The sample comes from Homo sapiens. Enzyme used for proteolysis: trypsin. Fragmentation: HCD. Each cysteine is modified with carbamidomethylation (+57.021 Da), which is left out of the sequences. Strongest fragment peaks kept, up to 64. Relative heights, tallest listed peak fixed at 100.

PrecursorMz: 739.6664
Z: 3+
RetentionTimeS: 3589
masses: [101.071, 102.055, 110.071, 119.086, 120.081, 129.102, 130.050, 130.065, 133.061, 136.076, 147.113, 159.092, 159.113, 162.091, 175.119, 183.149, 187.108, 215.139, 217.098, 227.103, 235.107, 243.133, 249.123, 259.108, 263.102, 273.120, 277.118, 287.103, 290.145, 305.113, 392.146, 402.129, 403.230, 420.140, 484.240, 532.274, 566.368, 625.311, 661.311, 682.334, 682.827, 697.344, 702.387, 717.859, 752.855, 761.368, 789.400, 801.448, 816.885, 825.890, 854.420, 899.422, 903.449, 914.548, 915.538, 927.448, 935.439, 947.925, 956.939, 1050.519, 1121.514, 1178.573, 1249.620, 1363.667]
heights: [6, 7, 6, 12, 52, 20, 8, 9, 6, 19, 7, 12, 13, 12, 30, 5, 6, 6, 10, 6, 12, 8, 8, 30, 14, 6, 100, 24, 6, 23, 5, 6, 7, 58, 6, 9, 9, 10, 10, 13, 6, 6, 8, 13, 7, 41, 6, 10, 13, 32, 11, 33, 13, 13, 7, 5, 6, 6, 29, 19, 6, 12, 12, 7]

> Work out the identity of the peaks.
  175.119 y1 +R
  290.145 y2 +D
  403.230 y3 +I
  532.274 y4 +E
  661.311 y5 +E
  789.400 y6 +K
  903.449 y7 +N
  1050.519 y8 +F
  1178.573 y9 +Q
  1249.620 y10 +A
  625.311 y10++
  1363.667 y11 +N
  682.334 y11++
  717.859 y12++ +A
  761.368 y13++ +S
  825.890 y14++ +E
  899.422 y15++ +F
  956.939 y16++ +D
  305.113 b2 +[Acetyl]-DF
  420.140 b3 +D
  273.120 y2-NH3
  752.855 y13-NH3++
  816.885 y14-H2O++
  947.925 y16-H2O++
  287.103 b2-H2O
  402.129 b3-H2O
  130.050 a1
  277.118 a2
  392.146 a3
  215.139 EI-CO internal
  235.107 FD-CO internal
  243.133 EI internal
  263.102 FD internal
  101.071 immonium Q
  102.055 immonium E
  120.081 immonium F

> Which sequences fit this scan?
  [Acetyl]-DFDFESANAQFNKEEIDR | high

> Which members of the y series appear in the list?
y1, y2, y3, y4, y5, y6, y7, y8, y9, y10, y11, y12, y13, y14, y15 and y16.

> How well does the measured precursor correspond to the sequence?
With a calculated m/z of 739.6625, the error comes to +5.2 ppm.

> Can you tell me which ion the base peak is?
Ion: a2. m/z: 277.118. Corresponds to the first 2 residues (DF), charge 1+, minus CO.